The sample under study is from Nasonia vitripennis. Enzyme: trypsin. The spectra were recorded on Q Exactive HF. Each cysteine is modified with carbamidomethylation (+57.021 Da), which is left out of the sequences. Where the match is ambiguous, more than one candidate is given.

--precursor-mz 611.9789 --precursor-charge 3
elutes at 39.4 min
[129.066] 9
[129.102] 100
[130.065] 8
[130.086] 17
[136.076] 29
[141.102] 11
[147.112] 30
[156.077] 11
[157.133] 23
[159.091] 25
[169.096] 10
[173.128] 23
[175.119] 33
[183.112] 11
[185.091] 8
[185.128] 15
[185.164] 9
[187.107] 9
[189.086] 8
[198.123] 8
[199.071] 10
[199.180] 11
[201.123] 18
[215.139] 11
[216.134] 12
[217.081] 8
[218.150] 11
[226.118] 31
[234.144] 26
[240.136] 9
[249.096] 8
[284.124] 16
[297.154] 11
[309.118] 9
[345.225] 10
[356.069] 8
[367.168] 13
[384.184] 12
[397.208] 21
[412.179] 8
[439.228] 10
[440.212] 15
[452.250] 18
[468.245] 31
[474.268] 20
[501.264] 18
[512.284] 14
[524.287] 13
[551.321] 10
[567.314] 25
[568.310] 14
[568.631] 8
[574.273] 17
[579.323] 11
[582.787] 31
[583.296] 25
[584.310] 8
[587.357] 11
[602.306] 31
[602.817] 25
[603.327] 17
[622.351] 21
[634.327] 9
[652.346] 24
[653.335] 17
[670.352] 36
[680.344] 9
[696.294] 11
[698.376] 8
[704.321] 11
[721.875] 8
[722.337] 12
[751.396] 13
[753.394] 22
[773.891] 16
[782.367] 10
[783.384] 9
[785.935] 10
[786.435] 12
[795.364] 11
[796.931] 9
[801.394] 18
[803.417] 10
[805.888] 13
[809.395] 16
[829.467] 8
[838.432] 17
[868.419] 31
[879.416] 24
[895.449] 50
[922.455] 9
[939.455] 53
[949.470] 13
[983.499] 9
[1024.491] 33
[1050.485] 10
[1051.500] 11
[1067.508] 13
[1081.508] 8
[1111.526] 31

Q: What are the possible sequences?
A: ASKPAAGSPQADWVAYSK
Reliability: confident, 99%

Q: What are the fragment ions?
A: 129.102 = y(1)-H2O, 130.086 = y(1)-NH3, 136.076 = Imm-Y, 147.112 = y(1), 159.091 = Imm-W, 216.134 = y(2)-H2O, 234.144 = y(2), 240.136 = PAA internal, 297.154 = PQA internal, 397.208 = y(3), 412.179 = PQAD internal, 439.228 = b(10)-H2O++, 468.245 = y(4), 567.314 = y(5), 574.273 = y(10)-NH3++, 582.787 = y(10)++, 652.346 = b(8)-H2O, 670.352 = b(8), 753.394 = y(6), 838.432 = y(16)++, 868.419 = y(7), 939.455 = y(8), 949.470 = b(11)-NH3, 1050.485 = y(9)-NH3, 1067.508 = y(9)
Likely interfering peptide: LSEGSEAVFSAK, 2+, precursor 612.81. Ions: 201.123 = b(2), 218.150 = y(2), 452.250 = y(4), 551.321 = y(5), 622.351 = y(6), 751.396 = y(7), 895.449 = y(9), 1024.491 = y(10), 1111.526 = y(11)